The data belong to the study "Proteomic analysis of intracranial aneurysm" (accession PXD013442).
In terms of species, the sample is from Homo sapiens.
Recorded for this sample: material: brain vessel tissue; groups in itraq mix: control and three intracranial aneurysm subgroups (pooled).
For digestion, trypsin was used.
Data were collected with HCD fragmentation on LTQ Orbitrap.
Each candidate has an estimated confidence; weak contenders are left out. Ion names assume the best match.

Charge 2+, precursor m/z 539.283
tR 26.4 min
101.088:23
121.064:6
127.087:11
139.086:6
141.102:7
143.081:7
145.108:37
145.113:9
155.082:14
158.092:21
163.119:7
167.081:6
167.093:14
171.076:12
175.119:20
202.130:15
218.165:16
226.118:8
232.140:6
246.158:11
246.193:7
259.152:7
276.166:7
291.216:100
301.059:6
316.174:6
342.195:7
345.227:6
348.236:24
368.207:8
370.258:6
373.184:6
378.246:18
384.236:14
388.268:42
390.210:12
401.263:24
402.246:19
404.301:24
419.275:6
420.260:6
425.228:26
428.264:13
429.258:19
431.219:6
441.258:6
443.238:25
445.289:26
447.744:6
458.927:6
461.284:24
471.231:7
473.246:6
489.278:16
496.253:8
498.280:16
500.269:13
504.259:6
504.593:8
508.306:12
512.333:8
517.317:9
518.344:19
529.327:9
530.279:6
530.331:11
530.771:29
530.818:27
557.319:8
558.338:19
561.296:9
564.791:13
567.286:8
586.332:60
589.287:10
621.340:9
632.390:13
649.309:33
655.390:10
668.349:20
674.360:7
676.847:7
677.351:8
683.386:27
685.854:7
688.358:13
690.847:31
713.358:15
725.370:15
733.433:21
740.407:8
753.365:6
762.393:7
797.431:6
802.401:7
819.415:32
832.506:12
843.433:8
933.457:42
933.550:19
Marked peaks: 175.119 -> y1 +R | 276.166 -> y2 +T | 390.210 -> y3 +N | 489.278 -> y4 +V | 649.309 -> y5 +C[Carbamidomethyl] | 762.393 -> y6 +L | 819.415 -> y7 +G | 259.152 -> b1 +[iTRAQ4plex]-N | 316.174 -> b2 +G | 429.258 -> b3 +L | 589.287 -> b4 +C[Carbamidomethyl] | 688.358 -> b5 +V | 802.401 -> b6 +N | 158.092 -> y1-NH3 | 373.184 -> y3-NH3 | 401.263 -> a3 | 561.296 -> a4 | 530.279 -> parent-H2O++ | 530.771 -> parent-NH3++ | 145.108 -> whole tag
Suggested sequence: [iTRAQ4plex]-NGLC[Carbamidomethyl]VNTR (secure, 99%)
Modifications: an iTRAQ 4-plex tag on the N-terminus and carbamidomethylation on C4
Theoretical neutral mass: 1076.5519 Da
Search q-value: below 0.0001
Observed mass: 1076.551 Da